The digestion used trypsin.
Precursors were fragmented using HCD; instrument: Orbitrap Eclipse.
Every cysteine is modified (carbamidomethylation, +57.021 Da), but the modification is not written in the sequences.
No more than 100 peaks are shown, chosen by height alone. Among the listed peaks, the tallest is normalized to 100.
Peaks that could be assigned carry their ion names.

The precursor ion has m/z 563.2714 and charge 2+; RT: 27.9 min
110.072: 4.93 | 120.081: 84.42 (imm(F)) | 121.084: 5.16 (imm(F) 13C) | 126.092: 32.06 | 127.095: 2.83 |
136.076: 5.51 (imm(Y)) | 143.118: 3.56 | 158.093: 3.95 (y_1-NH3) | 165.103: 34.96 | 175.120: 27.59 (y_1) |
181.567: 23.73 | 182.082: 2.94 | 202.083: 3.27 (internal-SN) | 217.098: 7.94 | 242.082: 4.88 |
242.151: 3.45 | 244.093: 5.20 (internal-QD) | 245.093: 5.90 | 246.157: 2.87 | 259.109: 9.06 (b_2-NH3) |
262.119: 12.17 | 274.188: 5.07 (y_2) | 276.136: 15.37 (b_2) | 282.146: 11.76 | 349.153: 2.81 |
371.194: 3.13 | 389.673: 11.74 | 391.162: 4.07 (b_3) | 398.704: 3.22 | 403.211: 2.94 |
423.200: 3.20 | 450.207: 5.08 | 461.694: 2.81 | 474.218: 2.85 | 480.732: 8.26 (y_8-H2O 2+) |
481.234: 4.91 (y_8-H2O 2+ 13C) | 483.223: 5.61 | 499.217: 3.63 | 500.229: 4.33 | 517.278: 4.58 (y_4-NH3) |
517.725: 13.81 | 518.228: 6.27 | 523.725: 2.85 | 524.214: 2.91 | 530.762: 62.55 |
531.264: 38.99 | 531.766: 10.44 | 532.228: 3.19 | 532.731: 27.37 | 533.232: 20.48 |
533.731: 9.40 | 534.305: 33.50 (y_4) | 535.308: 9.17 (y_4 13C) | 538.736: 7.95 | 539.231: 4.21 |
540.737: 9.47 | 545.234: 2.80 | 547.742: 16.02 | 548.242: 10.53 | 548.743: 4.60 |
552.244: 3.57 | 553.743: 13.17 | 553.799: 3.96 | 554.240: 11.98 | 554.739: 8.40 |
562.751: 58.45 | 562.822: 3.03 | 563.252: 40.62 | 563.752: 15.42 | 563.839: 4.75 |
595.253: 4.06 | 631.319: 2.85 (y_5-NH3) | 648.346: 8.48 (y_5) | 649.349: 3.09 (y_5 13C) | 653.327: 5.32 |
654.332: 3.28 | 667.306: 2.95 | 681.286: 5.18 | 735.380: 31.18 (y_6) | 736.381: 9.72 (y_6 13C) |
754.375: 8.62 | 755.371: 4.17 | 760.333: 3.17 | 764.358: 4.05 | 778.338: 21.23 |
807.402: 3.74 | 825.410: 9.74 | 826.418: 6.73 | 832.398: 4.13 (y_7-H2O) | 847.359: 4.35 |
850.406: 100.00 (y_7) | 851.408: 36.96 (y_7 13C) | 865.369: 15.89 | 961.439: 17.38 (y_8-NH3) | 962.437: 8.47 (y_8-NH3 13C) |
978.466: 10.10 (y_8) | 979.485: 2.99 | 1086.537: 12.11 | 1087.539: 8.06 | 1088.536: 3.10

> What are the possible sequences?
FQDSNPYVR
ID confidence: near certain
Runners-up: nothing close

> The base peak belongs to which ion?
That's y_7 at m/z 850.406, in other words the last 7 residues (DSNPYVR), charge 1+.

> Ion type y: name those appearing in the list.
y1, y2, y4, y5, y6, y7 and y8.